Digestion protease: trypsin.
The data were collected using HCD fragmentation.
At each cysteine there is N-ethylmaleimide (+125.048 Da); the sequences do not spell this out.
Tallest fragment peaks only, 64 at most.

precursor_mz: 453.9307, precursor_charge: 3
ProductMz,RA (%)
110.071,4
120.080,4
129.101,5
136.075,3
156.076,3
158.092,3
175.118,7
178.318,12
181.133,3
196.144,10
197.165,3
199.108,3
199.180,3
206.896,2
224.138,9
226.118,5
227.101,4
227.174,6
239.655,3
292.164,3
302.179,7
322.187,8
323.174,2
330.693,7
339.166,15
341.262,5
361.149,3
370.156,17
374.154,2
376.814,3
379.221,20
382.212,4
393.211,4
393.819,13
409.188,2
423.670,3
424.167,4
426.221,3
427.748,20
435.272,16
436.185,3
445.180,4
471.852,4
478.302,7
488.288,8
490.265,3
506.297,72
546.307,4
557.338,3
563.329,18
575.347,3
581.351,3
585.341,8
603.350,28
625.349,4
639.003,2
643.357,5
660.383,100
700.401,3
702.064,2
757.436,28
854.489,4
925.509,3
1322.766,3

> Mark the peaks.
660.383 y5+, 506.297 b4+, 757.436 y6+, 603.350 b5+, 379.221 y6++, 427.748 y7++, 563.329 y4+, 435.272 y3+, 585.341 b5-H2O+, 322.187 y2+, 488.288 b4-H2O+, 175.118 y1+, 302.179 b5++, 330.693 y5++, 478.302 a4+, 226.118 internal PQ, 643.357 y5-NH3+, 546.307 y4-NH3+, 120.080 imm. F, 854.489 y7+, 393.211 b3+, 292.164 b2+, 700.401 b6+, 136.075 imm. Y, 925.509 b8+, 158.092 y1-NH3+

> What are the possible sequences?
{"KYTIPPPQLFR": 0.99}